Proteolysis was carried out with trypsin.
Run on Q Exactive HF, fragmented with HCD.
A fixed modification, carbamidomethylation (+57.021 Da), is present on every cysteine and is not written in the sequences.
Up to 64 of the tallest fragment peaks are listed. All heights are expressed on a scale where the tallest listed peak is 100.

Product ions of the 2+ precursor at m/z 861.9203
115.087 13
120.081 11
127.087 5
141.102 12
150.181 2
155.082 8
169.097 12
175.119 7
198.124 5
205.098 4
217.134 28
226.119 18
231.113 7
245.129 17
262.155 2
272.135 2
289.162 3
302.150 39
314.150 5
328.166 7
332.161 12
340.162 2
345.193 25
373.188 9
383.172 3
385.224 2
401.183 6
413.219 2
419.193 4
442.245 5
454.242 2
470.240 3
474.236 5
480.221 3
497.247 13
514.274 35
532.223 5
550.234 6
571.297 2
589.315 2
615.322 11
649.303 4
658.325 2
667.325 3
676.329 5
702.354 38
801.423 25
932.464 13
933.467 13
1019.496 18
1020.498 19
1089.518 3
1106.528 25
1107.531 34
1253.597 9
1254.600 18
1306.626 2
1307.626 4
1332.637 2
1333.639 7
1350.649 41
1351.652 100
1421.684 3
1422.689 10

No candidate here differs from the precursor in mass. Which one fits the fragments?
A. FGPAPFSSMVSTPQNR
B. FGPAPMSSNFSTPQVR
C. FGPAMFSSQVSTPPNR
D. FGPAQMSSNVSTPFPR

Option A. Matched b and y ion counts: 17 for A, 8 for B, 7 for C and 6 for D.

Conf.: 99%
Labelled peaks: immonium F = 120.081; int. GP-CO = 127.087; int. PA-CO = 141.102; int. GP = 155.082; int. PA = 169.097; y1 = 175.119; int. PQ-CO = 198.124; b2 = 205.098; int. PF-CO = 217.134; int. PQ = 226.119; int. PF = 245.129; y2-NH3 = 272.135; y2 = 289.162; b3 = 302.150; int. PFS-H2O = 314.150; int. PFS = 332.161; int. PQN = 340.162; a4 = 345.193; b4 = 373.188; int. PAPF = 413.219; int. PFSS = 419.193; a5 = 442.245; b5 = 470.240; y4-NH3 = 497.247; y4 = 514.274; int. PFSSM = 550.234; y5 = 615.322; int. PFSSMV = 649.303; y6 = 702.354; y7 = 801.423; y8 = 932.464; y8 iso1 = 933.467; y9 = 1019.496; y9 iso1 = 1020.498; y10 = 1106.528; y11 = 1253.597; b13 = 1306.626; y12-H2O = 1332.637; y12 = 1350.649; y13 = 1421.684